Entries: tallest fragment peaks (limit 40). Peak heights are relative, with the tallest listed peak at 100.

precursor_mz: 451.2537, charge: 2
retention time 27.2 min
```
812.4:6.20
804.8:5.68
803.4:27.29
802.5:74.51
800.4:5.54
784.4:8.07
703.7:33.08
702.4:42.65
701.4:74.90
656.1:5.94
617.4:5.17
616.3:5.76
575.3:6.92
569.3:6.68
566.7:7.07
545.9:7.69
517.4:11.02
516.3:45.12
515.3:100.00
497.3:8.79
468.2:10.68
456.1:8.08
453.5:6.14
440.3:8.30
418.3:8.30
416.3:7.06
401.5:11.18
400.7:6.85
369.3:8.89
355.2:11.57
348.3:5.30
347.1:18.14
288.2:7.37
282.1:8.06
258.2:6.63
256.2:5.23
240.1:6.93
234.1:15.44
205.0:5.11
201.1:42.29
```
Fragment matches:
234.1  y2 +SK
347.1  y3 +L
418.3  y4 +A
515.3  y5 +P
701.4  y7 +GE
802.5  y8 +T
201.1  b2 +VT
258.2  b3 +G
497.3  y5-H2O
784.4  y8-H2O
240.1  b3-H2O
369.3  b4-H2O
516.3  y5 isotope
702.4  y7 isotope
803.4  y8 isotope
Possible identities:
1. VTGEPALSK, 99%
Modifications: none
Calculated mass: 900.4916 Da
Share of listed intensity explained: 70%
Backbone bonds with an ion: 7 of 8
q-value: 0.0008
Residues whose order the peaks leave open: S8-K9

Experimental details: This one is from Arabidopsis thaliana. Sample conditions: genotype: DCS6 overexpression (YFP tag); treatment: immunoprecipitation bait DCS6 (YFP tag). Digestion was done with trypsin. MS2 spectra: HCD, acquired on Orbitrap Fusion. MS2 resolution: low (0.5 m/z tolerance).